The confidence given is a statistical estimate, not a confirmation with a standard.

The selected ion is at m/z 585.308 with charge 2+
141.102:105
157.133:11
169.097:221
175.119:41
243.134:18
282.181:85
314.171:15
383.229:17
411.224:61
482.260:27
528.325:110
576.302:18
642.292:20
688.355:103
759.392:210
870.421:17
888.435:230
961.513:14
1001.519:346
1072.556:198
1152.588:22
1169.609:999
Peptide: PALEAC(+57.02)PQKR, 0.99
Formula: C49H84N16O15S
Theoretical neutral mass: 1168.6023 Da
Matched intensity: 98%
Cleavages seen: 7 of 9
Taxon: Escherichia coli
Observed mass: 1168.601 Da
Order not fixed by the main ion series: P7-K9
Fragment assignments:
y1	175.12
y4	528.33
y5	688.36
y6	759.39
y7	888.44
y8	1001.52
y9	1072.56
b2	169.10
b3	282.18
b4	411.22
b5	482.26
b6	642.29
y7-H2O	870.42
a2	141.10
a4	383.23
parent-H2O(2+)	576.30
parent	1169.61
internal LE	243.13
internal ALE	314.17

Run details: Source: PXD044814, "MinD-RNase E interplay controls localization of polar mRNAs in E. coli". The sample analysed here came from Escherichia coli. Sample details: strain: chi1488 (minicell-producing); material: minicells (cell poles); extract: anti-GFP pull-down of MS2-GFP-bound RNA, on-bead tryptic digest. Proteins were subjected to digestion with trypsin. MS/MS acquired on Q Exactive Plus. Fragments with a clear isotope pattern were recalculated as singly charged ions.